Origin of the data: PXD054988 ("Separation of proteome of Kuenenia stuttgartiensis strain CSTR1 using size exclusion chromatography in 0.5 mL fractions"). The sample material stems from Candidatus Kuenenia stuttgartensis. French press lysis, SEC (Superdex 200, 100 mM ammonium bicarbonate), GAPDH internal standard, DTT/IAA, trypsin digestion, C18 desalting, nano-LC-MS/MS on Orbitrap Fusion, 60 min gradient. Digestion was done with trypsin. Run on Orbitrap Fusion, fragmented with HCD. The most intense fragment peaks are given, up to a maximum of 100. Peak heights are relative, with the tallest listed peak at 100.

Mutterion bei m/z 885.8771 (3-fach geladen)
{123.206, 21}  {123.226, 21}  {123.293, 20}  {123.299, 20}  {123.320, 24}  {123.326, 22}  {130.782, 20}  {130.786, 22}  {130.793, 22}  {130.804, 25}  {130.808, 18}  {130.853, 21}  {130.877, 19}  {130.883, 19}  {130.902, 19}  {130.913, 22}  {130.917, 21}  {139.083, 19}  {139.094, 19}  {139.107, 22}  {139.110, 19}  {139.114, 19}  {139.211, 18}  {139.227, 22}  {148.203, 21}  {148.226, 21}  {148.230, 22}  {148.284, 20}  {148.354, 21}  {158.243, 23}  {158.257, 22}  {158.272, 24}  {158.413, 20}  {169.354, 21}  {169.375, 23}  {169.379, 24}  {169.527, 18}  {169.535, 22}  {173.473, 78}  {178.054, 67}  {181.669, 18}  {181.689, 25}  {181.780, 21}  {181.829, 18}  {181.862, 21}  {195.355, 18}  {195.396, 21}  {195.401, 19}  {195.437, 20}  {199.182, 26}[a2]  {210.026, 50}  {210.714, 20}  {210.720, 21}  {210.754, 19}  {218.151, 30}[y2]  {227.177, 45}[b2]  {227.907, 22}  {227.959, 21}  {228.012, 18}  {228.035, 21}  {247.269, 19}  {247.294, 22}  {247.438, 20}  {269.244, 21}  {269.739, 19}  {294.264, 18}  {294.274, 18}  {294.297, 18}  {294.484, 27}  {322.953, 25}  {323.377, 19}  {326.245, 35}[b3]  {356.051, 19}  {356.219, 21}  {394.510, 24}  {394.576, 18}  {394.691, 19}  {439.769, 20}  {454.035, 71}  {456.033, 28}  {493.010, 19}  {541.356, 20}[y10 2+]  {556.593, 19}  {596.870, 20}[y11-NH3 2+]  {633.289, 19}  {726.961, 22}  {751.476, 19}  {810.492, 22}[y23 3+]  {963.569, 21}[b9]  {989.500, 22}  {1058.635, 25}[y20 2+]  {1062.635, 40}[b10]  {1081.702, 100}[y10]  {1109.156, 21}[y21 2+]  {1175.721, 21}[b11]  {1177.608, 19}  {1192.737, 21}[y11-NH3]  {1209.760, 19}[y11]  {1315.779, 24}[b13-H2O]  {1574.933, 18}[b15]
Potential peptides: {"LIVLTHATNVLGTIQPIKEIGLIAK": "90%"}
Theoretical neutral mass: 2654.6099 Da | Explained intensity: 21% | Bonds covered: 10 of 24 | Neutral mass: 2654.609 Da | Residues whose order the peaks leave open: H6-N9, G12-I14, P16-I23, A24-K25